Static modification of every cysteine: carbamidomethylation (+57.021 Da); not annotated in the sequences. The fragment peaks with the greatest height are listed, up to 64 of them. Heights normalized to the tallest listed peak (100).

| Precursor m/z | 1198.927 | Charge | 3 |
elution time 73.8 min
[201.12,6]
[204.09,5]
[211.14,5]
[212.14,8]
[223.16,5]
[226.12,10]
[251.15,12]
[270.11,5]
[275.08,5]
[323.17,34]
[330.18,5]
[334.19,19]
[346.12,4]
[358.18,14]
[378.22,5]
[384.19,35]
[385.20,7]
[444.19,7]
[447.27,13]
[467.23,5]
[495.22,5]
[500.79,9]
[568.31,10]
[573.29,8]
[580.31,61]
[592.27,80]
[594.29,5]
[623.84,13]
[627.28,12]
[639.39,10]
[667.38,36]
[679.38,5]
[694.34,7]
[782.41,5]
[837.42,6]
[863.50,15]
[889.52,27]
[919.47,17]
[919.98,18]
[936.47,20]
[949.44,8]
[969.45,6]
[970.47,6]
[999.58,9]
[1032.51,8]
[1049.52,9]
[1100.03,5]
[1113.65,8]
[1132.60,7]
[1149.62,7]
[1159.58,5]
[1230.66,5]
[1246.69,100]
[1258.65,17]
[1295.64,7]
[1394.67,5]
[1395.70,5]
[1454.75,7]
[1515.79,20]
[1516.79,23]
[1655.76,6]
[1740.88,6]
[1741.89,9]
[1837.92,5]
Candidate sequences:
#1 YSTTLQNQLYTVACNPPQPGDPPYPLVPVHLD (confidence 0.90)
PTMs: only the fixed ones; Formula: C163H244N40O50S; Calculated monoisotopic mass: 3593.7501 Da; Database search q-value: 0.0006; Protein: LOW QUALITY PROTEIN: ribonuclease K3-like (LOC113910057, A0A6J2BBR4); Neutral mass: 3593.759 Da; Residues the ladder does not order: Y1-Q6, N7-L9, Y10-N15, P17-Q18, P19-D21, P23-Y24, P25-L26, P28-V29, H30-D32
Peak labels:
270.11,int(PGD)
323.17,int(PPQ)
334.19,int(PVH)
346.12,int(ACN)
358.18,int(PPY)
384.19,y3
447.27,int(PVHL)
495.22,int(PQPGD)
568.31,int(PPYPL)
580.31,y5
592.27,int(PPQPGD)
623.84,y11++
627.28,int(PGDPPY)
667.38,int(PPYPLV)
679.38,y6
694.34,b6
889.52,y8
919.47,y17++
1032.51,b9-NH3
1049.52,b9
1149.62,y10
1246.69,y11
1295.64,b11-H2O
1394.67,b12-H2O
1395.70,b12-NH3
1515.79,y14
1516.79,y14 13C
1740.88,y16
1741.89,y16 13C
1837.92,y17

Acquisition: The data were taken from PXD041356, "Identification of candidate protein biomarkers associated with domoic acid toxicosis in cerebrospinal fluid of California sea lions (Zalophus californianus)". The sample analysed here came from Zalophus californianus. Experimental condition: material: cerebrospinal fluid; setting: stranded animals in rehabilitation, collected post-mortem. Digested with trypsin. The mass spectrometer was Orbitrap Fusion Lumos.